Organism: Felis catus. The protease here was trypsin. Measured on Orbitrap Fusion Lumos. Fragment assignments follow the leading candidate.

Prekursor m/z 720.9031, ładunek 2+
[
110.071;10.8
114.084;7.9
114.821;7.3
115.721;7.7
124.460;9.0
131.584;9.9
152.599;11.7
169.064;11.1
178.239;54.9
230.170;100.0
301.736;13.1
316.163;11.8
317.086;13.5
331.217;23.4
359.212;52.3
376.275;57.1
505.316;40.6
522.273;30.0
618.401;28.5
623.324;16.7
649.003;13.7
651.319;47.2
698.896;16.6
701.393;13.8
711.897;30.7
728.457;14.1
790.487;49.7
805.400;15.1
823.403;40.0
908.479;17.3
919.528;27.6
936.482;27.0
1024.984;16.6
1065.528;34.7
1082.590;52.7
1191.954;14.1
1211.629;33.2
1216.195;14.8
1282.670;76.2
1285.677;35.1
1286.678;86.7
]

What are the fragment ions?
y1 +K[TMT6plex]: 376.275
y2 +E: 505.316
y3 +L: 618.401
y5 +AT: 790.487
y6 +E: 919.528
y7 +Y: 1082.590
b1 +[TMT6plex]-E: 359.212
b2 +Y: 522.273
b3 +E: 651.319
b5 +AT: 823.403
b6 +L: 936.482
b7 +E: 1065.528
a1: 331.217
a3: 623.324
p-H2O++: 711.897
tag ion: 230.170

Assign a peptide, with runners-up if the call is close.
[TMT6plex]-EYEATLEK[TMT6plex] (prob. 99%)

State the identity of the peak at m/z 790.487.
The peak at m/z 790.487 comes from y5, that is, the last 5 residues (ATLEK), charge 1+.

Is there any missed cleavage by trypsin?
Zero missed sites.